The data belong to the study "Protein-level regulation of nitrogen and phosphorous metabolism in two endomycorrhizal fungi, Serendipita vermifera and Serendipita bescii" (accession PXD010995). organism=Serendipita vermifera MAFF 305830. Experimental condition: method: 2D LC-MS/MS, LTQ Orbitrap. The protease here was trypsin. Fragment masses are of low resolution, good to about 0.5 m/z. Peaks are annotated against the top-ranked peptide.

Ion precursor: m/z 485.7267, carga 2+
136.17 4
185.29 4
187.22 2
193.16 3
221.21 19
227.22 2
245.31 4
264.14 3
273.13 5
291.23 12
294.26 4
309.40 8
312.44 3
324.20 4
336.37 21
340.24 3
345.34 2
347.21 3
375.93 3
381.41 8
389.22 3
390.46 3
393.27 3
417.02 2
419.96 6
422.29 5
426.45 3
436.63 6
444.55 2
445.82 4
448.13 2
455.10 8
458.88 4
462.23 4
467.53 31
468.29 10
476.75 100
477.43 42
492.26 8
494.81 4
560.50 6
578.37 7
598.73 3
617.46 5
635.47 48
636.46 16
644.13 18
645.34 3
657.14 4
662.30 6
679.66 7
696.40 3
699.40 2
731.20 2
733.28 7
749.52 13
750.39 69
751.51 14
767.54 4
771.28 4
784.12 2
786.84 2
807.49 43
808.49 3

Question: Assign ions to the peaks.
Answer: 187.22 = y2-17; 193.16 = a2; 221.21 = b2; 291.23 = y3; 336.37 = b3; 390.46 = y4; 393.27 = b4; 462.23 = b5-18; 476.75 = precursor-18(2+); 560.50 = y6-18; 578.37 = y6; 617.46 = y7-18; 635.47 = y7; 636.46 = y7 13C; 662.30 = b7-18; 749.52 = b8-18; 750.39 = y8; 751.51 = y8 13C; 767.54 = b8; 807.49 = y9; 808.49 = y9 13C

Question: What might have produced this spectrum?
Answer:
1. YGDGSTVSGK	0.99

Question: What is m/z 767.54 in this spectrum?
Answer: Ion: b8. m/z: 767.54. Corresponds to the first 8 residues (YGDGSTVS), charge 1+.

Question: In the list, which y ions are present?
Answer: y3, y4, y6, y7, y8 and y9.

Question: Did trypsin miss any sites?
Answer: No.

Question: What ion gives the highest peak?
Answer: m/z 476.75 is labelled precursor-18(2+), which refers to the whole peptide after loss of water.